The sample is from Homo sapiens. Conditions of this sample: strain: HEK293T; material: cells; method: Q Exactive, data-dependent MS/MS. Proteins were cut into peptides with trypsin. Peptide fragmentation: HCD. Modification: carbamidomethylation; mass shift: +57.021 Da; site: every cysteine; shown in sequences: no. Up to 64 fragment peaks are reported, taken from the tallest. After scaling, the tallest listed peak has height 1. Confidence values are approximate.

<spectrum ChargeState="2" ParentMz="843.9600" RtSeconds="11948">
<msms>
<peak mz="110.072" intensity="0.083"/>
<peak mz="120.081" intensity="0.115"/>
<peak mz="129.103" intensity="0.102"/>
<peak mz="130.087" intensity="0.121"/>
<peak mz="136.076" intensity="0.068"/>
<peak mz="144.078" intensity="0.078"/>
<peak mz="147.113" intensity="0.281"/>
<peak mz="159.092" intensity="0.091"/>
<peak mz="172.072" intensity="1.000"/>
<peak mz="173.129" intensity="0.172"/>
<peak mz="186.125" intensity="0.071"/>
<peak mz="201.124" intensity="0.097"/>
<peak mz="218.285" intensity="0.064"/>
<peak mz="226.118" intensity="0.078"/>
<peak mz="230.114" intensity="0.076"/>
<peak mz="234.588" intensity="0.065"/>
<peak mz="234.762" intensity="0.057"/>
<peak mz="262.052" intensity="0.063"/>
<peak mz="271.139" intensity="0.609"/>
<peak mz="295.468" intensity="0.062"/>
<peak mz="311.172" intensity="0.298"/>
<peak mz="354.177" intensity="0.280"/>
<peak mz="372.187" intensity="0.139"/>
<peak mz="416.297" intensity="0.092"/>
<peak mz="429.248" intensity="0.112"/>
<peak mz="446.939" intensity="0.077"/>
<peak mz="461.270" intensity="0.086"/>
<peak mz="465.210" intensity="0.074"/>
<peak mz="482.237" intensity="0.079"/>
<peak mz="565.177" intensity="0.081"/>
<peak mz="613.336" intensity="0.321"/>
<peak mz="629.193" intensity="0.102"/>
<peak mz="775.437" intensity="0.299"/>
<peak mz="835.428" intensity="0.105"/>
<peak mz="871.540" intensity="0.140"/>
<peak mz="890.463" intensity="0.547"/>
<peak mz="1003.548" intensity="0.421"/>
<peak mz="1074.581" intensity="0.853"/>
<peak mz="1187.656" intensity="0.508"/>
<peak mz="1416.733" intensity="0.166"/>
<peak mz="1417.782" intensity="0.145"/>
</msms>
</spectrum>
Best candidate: (carb)-QVTQLAIDTEERLK
Chance of being right: 99%
Mods: carbamylation on the N-terminus
Monoisotopic mass: 1685.8948 Da
Precursor mass error: +6.3 ppm
Share of listed intensity explained: 75%
Protein match: Eukaryotic translation initiation factor 4 gamma 1 (EIF4G1, Q04637)
Taxon: Homo sapiens
Residues the ladder does not order: T9-E11, R12-L13
Fragment assignments: 129.103 [y1-H2O], 130.087 [y1-NH3], 144.078 [a1], 147.113 [y1], 172.072 [b1], 173.129 [int(VT-CO)], 201.124 [int(VT)], 230.114 [int(TQ)], 271.139 [b2], 354.177 [b3-H2O], 372.187 [b3], 416.297 [y3], 482.237 [b4-H2O], 613.336 [b5], 775.437 [y6], 835.428 [p-NH3^2], 890.463 [y7], 1003.548 [y8], 1074.581 [y9], 1187.656 [y10]